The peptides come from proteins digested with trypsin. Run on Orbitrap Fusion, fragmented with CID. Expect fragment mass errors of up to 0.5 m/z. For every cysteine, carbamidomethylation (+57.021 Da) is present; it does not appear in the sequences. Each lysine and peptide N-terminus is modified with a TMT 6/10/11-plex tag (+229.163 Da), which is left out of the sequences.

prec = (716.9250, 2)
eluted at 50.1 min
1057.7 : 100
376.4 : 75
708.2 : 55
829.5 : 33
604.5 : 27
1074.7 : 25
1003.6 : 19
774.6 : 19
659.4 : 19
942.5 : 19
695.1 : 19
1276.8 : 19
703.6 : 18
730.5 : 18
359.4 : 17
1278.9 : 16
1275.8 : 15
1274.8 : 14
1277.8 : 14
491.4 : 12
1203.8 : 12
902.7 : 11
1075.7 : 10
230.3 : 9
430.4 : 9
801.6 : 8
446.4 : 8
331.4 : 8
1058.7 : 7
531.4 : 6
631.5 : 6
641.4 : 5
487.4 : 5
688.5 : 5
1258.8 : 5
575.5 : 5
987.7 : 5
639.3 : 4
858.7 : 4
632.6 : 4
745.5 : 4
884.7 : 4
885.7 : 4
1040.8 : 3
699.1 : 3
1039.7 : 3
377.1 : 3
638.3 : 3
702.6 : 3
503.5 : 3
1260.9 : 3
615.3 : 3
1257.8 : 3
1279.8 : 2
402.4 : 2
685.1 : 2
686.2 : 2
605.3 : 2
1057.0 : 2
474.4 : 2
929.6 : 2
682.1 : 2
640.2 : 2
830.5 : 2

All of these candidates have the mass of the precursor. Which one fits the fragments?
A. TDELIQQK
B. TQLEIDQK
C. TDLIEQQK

It's A: TDELIQQK.

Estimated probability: 0.95
Assignments: y1 = 376.4 | y4 = 745.5 | y5 = 858.7 | y6 = 987.7 | b1 = 331.4 | b2 = 446.4 | b4 = 688.5 | b5 = 801.6 | b6 = 929.6 | b7 = 1057.7 | y1-NH3 = 359.4 | y2-NH3 = 487.4 | y3-NH3 = 615.3 | b7-H2O = 1039.7 | precursor-H2O²⁺ = 708.2 | b7+i = 1058.7